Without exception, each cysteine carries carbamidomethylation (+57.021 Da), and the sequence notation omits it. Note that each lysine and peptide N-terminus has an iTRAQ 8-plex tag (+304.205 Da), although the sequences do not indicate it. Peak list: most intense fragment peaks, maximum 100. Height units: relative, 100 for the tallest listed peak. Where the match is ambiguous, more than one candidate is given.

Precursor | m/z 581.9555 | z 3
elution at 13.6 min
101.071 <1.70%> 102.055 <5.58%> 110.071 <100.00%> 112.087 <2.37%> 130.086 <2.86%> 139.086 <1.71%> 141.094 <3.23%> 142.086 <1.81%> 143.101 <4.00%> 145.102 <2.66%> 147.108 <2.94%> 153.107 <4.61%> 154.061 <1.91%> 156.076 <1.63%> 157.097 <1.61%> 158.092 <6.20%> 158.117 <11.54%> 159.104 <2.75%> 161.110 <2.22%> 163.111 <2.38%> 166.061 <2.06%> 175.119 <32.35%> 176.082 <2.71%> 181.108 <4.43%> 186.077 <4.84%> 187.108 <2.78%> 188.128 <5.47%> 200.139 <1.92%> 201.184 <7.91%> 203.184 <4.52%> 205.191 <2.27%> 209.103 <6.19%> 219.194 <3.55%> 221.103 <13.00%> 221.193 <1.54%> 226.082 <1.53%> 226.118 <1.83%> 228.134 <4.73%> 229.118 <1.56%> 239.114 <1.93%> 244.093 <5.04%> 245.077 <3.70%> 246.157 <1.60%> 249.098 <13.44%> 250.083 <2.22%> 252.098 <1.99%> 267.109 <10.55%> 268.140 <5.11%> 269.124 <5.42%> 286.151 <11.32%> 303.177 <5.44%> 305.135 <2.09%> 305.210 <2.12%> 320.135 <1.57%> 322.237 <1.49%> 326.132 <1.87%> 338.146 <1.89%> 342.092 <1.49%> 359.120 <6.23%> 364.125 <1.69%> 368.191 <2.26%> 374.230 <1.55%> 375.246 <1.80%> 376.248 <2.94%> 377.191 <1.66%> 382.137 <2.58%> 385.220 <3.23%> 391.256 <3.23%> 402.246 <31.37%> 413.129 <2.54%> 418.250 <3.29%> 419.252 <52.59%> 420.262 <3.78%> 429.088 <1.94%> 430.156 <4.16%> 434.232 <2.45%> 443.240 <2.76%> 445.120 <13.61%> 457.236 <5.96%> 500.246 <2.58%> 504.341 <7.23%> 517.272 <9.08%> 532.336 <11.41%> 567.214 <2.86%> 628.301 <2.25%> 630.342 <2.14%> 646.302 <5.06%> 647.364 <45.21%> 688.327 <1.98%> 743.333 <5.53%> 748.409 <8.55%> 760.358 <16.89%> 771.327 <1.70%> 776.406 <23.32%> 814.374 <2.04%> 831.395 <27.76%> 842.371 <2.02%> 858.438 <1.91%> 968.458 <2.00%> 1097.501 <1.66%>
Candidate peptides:
1) NIDQHANEDVER: good, 90%
Elemental formula: C64[13C]7H114N23[15N]O27 | Calculated monoisotopic mass: 1742.8490 Da | Precursor mass error: -2.5 ppm | Explained intensity: 49% | Cleavages seen: 4 of 11 | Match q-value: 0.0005 | Source protein: Ras-related protein Rab-10 (Rab10, P35281) | Position in protein: 106-117 | Neutral mass: 1742.845 Da
Assigned peaks: Imm-Q 101.071, Imm-E 102.055, Imm-H 110.071, Imm-R-NH3 112.087, y1-NH3 158.092, y1 175.119, int(HA-CO) 181.108, int(HA) 209.103, int(ID) 229.118, int(DQ) 244.093, int(ED) 245.077, y2-H2O 286.151, cleaved tag 305.210, int(NED) 359.120, y3-H2O 385.220, a1 391.256, b1 419.252, b1 isotope 420.262, int(ANED) 430.156, y4-H2O 500.246, a2 504.341, b2 532.336, b3-NH3 630.342, b3 647.364, y6-H2O 743.333, y7-H2O 814.374, y9 1097.501

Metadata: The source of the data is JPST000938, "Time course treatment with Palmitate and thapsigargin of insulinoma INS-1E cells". Derived from Rattus rattus. The sample: material: INS-1E insulinoma cells; strain: INS-1E. Digested with trypsin. Spectra were acquired by HCD fragmentation; the instrument was LTQ Orbitrap Velos.